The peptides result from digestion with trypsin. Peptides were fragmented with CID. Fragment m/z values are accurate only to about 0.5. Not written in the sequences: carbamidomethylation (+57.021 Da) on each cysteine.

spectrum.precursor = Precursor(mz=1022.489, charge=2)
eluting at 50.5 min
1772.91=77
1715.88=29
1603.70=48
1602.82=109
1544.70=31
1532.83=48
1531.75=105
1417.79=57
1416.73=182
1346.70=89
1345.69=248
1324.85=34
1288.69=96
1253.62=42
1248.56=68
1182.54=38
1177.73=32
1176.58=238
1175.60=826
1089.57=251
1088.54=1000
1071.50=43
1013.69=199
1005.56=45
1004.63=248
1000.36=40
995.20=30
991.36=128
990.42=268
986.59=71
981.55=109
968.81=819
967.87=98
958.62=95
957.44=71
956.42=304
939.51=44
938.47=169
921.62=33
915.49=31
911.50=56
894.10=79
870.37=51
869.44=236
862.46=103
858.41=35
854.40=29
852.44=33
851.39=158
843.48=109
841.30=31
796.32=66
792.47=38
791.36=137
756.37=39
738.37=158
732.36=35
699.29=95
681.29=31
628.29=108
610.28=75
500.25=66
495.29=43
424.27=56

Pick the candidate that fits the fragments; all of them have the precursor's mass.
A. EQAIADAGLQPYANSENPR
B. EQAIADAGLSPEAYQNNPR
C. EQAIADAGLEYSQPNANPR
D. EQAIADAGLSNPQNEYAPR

Option B: EQAIADAGLSPEAYQNNPR. Matched b and y fragment ions: 14 for A, 23 for B, 16 for C and 16 for D.

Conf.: 0.99
Fragment annotation: 500.25: y4+ | 791.36: y6+ | 862.46: y7+ | 1088.54: y9+ | 1175.60: y10+ | 1288.69: y11+ | 1345.69: y12+ | 1531.75: y14+ | 1602.82: y15+ | 1715.88: y16+ | 858.41: y16++ | 894.10: y17++ | 699.29: b7+ | 756.37: b8+ | 869.44: b9+ | 956.42: b10+ | 1182.54: b12+ | 1253.62: b13+ | 1544.70: b15+ | 1772.91: b17+ | 1071.50: y9-NH3+ | 424.27: b4-H2O+ | 495.29: b5-H2O+ | 610.28: b6-H2O+ | 681.29: b7-H2O+ | 738.37: b8-H2O+ | 851.39: b9-H2O+ | 938.47: b10-H2O+ | 628.29: b6+ or y5+ | 1416.73: y13+ or b14+ | 1013.69: parent-H2O++ | 792.47: y6+ isotope | 870.37: b9+ isotope | 957.44: b10+ isotope | 1089.57: y9+ isotope | 1176.58: y10+ isotope | 1346.70: y12+ isotope | 1532.83: y14+ isotope | 1603.70: y15+ isotope